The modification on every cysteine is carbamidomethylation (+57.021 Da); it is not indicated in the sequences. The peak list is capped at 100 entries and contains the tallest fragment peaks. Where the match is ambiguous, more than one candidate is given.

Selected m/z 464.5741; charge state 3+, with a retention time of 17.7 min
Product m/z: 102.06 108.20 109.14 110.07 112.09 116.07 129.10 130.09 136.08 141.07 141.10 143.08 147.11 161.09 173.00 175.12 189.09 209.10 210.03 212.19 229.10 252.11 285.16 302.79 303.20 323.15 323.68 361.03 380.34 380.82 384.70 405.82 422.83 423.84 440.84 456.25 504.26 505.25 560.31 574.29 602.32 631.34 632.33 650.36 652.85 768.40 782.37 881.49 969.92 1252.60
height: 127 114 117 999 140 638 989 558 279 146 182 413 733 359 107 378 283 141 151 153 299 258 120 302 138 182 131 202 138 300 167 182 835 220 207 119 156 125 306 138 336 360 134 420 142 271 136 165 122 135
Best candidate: STGGHALHAGAEGVK, 0.99
Elemental formula: C58H94N20O20 | Calculated mass: 1390.6953 Da | Matched intensity: 46% | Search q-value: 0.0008 | Protein match: Caskin-1 (Caskin1, Q8VHK2) | Residues: 399-413 | Protein's organism: Rattus norvegicus
Ions assigned:
imm(E)	102.06
imm(H)	110.07
y1-H2O	129.10
y1-NH3	130.09
y1	147.11
a2	161.09
b2	189.09
internal-GGH	252.11
y3	303.20
internal-GGHA	323.15
y8++	384.70
y6	560.31
y13++	602.32
y7	631.34
y14++	652.85
y8	768.40
y9	881.49

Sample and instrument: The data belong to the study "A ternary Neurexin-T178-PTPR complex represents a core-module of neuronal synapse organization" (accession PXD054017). Species in the dataset: Mus musculus and Rattus norvegicus. The digest was prepared with trypsin. MS/MS fragmentation: HCD.